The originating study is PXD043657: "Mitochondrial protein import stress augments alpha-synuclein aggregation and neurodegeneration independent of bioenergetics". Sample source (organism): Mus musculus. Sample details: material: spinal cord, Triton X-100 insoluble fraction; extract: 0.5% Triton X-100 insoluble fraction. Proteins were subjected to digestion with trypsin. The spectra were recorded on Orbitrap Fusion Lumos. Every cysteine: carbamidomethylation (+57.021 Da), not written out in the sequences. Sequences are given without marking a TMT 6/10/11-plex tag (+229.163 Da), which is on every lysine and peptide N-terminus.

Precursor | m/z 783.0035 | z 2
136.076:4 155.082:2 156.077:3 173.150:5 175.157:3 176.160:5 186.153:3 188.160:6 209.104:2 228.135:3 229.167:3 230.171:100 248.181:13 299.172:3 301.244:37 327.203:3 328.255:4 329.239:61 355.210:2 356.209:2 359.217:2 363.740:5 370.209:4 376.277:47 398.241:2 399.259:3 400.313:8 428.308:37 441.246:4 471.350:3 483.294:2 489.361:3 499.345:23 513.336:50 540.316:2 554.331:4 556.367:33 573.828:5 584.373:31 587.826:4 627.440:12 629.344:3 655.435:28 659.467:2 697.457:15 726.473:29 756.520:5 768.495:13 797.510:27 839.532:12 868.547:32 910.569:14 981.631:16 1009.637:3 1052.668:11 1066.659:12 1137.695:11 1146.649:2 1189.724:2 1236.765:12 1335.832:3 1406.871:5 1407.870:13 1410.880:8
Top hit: VVAGVAAALAHK (99%)
Formula: C66[13C]8H127N17[15N]2O17 | Theoretical neutral mass: 1563.9866 Da | Mass error: +3.7 ppm | Bond coverage: 11 of 11 | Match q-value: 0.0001 | Precursor neutral mass: 1563.992 Da | Stretches of unproven order: none
Peak annotations: 230.171 = cleaved tag; 329.239 = b1; 513.336 = y2; 376.277 = y1; 428.308 = b2; 301.244 = a1; 556.367 = b4; 868.547 = b8; 584.373 = y3; 726.473 = b6; 655.435 = b5; 797.510 = b7; 499.345 = b3; 981.631 = b9; 697.457 = y4; 910.569 = y7; 768.495 = y5; 627.440 = a5; 839.532 = y6; 1066.659 = y9; 1236.765 = y11; 1052.668 = b10; 1137.695 = y10; 400.313 = a2; 1009.637 = y8; 228.135 = internal VAG; 299.172 = internal AGVA; 327.203 = internal VAGV; 471.350 = a3; 1189.724 = b11; 209.104 = internal AH